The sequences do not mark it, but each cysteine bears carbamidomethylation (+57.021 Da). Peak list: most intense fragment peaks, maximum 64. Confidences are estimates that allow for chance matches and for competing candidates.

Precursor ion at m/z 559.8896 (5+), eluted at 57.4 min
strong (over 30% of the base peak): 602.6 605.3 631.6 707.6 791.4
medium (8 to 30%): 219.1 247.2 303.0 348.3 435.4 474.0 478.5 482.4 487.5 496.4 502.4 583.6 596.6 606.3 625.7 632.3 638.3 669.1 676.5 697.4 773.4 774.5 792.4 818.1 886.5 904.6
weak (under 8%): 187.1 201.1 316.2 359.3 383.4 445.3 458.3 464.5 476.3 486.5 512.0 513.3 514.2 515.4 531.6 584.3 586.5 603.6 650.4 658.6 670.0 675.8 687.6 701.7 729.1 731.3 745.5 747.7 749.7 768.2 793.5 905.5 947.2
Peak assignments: {"383.4": "y3", "482.4": "y4", "697.4": "y6", "474.0": "y12+++", "818.1": "y14++", "602.6": "y16+++", "669.1": "y18+++", "707.6": "y19+++", "247.2": "b2", "348.3": "b3", "476.3": "b4", "605.3": "b5", "791.4": "b7", "904.6": "b8", "496.4": "b9++", "632.3": "b12++", "458.3": "b4-H2O", "886.5": "b8-H2O", "219.1": "a2", "606.3": "b5 iso1", "792.4": "b7 iso1", "905.5": "b8 iso1"}
Top candidate: VFTQEADLSGITDDHKLEVSQVVHK, probability 99%
Chemical formula: C122H195N33O42
Matched intensity: 53%
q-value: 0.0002
Protein: Serpin domain-containing protein (JEQ12_008023, A0A835ZX46)
Residues the ladder does not order: V1-F2, G10-I11, D14-V19, S20-Q21, V23-K25

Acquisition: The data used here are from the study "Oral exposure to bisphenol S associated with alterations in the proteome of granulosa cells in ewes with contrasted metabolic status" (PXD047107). Taxonomy: Ovis aries. Protease for the digest: trypsin. Instrument for these spectra: LTQ Orbitrap Velos. The fragment scans are low resolution (about ±0.5 m/z).